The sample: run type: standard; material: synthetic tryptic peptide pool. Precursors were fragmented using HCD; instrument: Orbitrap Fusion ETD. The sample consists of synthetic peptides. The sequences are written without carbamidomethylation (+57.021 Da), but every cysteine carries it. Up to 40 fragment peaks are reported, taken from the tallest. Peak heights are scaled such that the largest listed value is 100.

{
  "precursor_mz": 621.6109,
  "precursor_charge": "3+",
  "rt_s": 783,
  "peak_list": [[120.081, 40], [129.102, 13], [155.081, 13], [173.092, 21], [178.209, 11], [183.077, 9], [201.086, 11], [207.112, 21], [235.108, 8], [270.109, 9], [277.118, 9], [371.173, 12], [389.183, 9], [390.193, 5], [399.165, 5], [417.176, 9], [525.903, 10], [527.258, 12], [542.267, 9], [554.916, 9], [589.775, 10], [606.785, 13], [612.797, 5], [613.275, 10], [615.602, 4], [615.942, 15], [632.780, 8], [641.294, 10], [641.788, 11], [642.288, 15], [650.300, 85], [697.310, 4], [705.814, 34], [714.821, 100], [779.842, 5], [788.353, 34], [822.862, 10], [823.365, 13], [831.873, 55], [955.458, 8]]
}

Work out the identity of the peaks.
y12++ (714.82), y11++ (650.30), y14++ (831.87), immonium F (120.08), y12-H2O++ (705.81), y13++ (788.35), int(SF-CO) (207.11), a2 (173.09), y5 (642.29), p-NH3+++ (615.94), y10++ (606.79), y1-H2O (129.10), y14-NH3++ (823.37), y4 (527.26), b2 (201.09), y11-NH3++ (641.79), y11-H2O++ (641.29), y14-H2O++ (822.86), y13+++ (525.90), b2-H2O (183.08), b4-H2O (417.18), b3-H2O (270.11), int(FE) (277.12), y9++ (542.27), y14+++ (554.92), y8 (955.46), int(SF) (235.11), y13-NH3++ (779.84), y3 (390.19), p-H2O+++ (615.60)

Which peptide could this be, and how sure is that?
EASFESEQANKDHNEK
Match probability: 99%